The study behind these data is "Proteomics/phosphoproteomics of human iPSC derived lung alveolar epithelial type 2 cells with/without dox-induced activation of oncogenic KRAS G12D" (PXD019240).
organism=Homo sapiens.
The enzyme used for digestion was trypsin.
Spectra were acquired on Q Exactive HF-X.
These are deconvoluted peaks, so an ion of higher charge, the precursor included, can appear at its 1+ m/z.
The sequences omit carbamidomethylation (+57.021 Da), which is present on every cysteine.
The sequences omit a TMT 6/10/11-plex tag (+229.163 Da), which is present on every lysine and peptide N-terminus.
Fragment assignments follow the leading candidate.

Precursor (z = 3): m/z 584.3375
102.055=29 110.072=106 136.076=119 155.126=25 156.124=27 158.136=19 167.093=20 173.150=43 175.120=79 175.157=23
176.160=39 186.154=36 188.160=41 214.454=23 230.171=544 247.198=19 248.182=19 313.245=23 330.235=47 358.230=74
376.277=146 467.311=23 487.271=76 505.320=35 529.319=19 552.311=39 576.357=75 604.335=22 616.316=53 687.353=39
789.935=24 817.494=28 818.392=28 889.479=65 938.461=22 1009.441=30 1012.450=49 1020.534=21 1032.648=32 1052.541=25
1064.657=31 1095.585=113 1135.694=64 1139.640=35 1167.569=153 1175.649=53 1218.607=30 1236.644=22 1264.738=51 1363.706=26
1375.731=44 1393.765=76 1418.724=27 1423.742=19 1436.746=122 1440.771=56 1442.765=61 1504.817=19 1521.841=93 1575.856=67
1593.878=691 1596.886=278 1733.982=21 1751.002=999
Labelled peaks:
Imm-E 102.055
cleaved tag 230.171
a(1) 330.235
b(1) 358.230
y(1) 376.277
y(4)++ 467.311
b(2) 487.271
y(2) 505.320
y(3) 576.357
b(3) 616.316
b(4) 687.353
b(5) 818.392
y(5) 1064.657
y(6) 1135.694
b(6) 1175.649
y(7) 1264.738
b(8) 1375.731
p 1751.002
Match: QEEAMKAEK
Chance of being right: 0.99
Error: +0.2 ppm | From protein: Protein Hook homolog 2 (HOOK2, Q96ED9) | Observed mass: 1749.991 Da | Order not fixed by the main ion series: none